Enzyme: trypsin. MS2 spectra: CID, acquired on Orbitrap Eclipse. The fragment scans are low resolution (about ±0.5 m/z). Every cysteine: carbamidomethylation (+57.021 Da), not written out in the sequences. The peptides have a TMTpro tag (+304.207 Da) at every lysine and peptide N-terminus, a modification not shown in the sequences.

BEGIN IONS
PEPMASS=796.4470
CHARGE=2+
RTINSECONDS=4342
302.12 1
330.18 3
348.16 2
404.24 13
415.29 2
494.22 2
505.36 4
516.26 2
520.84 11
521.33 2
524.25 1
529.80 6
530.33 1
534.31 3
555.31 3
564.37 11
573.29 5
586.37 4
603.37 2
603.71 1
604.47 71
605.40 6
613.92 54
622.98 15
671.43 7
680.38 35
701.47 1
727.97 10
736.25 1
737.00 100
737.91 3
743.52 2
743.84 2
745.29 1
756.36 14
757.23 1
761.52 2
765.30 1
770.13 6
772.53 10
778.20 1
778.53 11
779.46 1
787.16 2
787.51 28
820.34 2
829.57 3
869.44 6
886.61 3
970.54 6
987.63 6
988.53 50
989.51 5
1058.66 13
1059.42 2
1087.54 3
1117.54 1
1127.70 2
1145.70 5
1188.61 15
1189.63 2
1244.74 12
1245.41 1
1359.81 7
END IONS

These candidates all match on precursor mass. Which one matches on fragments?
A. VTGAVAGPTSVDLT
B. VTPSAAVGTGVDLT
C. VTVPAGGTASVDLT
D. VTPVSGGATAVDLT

Answer: C
Count the b and y ions that match: 10 for A, 11 for B, 18 for C and 9 for D.

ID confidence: very high, 99%
Annotation: y5+ 534.31 | y11+ 988.53 | y12+ 1087.54 | y13+ 1188.61 | b1+ 404.24 | b2+ 505.36 | b3+ 604.47 | b5+ 772.53 | b6+ 829.57 | b7+ 886.61 | b8+ 987.63 | b9+ 1058.66 | b10+ 1145.70 | b11+ 1244.74 | b12+ 1359.81 | y3-H2O+ 330.18 | y11-H2O+ 970.54 | b3-H2O+ 586.37 | b10-H2O+ 1127.70 | p-H2O++ 787.51 | y11+ isotope 989.51 | y13+ isotope 1189.63